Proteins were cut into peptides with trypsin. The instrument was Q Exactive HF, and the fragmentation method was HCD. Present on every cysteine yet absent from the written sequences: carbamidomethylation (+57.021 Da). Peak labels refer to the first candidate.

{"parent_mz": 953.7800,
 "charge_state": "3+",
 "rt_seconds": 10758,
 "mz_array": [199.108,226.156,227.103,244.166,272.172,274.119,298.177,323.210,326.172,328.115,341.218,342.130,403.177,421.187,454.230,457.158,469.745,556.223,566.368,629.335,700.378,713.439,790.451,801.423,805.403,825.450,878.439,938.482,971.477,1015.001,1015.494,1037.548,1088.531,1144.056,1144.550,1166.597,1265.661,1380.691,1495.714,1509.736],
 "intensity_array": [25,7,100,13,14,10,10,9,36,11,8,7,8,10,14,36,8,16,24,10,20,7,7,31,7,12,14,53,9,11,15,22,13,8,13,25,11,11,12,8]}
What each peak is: none
Ranking: none found